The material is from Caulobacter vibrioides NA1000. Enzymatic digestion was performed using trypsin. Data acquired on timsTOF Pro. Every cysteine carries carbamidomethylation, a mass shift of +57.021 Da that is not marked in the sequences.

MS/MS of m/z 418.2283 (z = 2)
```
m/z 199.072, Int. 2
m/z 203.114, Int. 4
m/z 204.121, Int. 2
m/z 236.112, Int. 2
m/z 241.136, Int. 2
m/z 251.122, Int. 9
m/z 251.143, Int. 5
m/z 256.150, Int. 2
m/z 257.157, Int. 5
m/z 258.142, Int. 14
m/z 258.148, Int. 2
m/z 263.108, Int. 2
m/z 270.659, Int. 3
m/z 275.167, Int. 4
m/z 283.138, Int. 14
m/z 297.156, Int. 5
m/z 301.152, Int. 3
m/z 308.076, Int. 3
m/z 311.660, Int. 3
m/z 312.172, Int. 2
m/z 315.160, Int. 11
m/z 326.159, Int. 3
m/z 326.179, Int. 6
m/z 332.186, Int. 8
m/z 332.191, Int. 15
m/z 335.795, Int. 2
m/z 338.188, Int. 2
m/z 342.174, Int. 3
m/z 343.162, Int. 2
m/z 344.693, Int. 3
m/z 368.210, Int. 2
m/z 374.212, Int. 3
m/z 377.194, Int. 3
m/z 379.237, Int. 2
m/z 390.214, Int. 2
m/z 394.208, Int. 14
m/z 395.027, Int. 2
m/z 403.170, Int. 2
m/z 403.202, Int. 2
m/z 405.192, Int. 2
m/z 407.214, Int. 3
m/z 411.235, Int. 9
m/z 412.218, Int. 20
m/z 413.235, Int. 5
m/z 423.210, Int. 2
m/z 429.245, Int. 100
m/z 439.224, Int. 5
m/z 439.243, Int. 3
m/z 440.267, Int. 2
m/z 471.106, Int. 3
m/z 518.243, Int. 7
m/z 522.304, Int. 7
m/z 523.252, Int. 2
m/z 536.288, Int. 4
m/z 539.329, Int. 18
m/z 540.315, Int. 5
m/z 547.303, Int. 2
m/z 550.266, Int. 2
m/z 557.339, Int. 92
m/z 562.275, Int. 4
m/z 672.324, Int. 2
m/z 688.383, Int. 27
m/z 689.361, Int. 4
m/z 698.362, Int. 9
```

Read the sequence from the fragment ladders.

The uncharged mass of the precursor at m/z 418.2283 (2+) is 834.442 Da.

y ladder as read from the C-terminus, with water plus a proton (19.018) as the base:
y2 275.167: +256.149 = a gap, perhaps K + Q
y3 332.191: +57.024 = G
y4 429.245: +97.054 = P
y5 557.339: +128.094 = K
y6 688.383: +131.044 = M
MH+ - last y ion: 147.07 = F

Partial sequence: FMKPG<256.149>.

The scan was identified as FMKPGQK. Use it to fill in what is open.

256.149 = QK (calculated 256.154)
The peptide's calculated mass is 834.442 Da.

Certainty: 0.99
Peak labels:
mz,ion
251.122,a2
258.142,y2-NH3
270.659,y5-NH3++
275.167,y2
283.138,internal PGQ
315.160,y3-NH3
332.191,y3
344.693,y6++
407.214,b3
411.235,y4-H2O
412.218,y4-NH3
429.245,y4
540.315,y5-NH3
557.339,y5
672.324,b6-NH3
688.383,y6